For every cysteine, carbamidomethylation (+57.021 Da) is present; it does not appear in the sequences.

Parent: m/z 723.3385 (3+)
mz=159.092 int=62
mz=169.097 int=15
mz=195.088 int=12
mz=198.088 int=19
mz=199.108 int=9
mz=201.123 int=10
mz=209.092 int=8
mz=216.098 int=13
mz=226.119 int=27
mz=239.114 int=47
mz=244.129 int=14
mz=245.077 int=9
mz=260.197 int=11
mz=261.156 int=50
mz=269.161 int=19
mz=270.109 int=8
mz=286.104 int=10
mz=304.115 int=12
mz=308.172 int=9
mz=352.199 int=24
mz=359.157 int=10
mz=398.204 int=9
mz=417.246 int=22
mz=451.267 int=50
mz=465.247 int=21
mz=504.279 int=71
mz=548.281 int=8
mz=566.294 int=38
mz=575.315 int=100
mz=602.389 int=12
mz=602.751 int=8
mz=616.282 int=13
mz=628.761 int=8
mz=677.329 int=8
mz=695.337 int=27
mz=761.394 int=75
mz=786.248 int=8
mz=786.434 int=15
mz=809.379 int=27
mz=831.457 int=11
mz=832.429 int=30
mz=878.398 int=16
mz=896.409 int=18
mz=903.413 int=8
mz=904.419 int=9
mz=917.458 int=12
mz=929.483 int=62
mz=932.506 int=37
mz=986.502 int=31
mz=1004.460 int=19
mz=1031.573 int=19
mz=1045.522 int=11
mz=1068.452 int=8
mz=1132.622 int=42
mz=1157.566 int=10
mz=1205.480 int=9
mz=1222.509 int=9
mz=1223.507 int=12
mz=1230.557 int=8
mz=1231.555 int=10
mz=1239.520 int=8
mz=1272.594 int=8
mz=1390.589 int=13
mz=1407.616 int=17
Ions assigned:
immonium W: 159.092
int. PA: 169.097
int. ASG-H2O: 198.088
int. ASG: 216.098
int. GPA: 226.119
b2: 239.114
y2-NH3: 244.129
int. DE: 245.077
y2: 261.156
b3: 352.199
y4: 417.246
b4: 451.267
y9 2+: 465.247
y5: 504.279
b5-H2O: 548.281
b5: 566.294
y6: 575.315
b6-H2O: 677.329
b6: 695.337
y7: 761.394
b7: 809.379
y8: 832.429
b8-H2O: 878.398
b8: 896.409
y9: 929.483
y10: 986.502
b10: 1068.452
y12: 1157.566
b12-NH3: 1222.509
b12-NH3 iso1: 1223.507
b12: 1239.520
y13: 1272.594
b14-NH3: 1390.589
b14: 1407.616
Call: HTIVDENSN(+0.98)GNGPAWASGVNK [probable]
Elemental formula: C91H138N28O34
Error: +0.3 ppm
Share of listed intensity explained: 72%
Observed mass: 2166.994 Da
Order not fixed by the main ion series: H1-T2, G18-V19, N20-K21

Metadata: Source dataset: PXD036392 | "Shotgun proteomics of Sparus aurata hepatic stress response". Source species: Sparus aurata. Sample conditions: material: liver; trial: overcrowding; time: 54 days. The digest was prepared with trypsin. Which instrument? Q Exactive.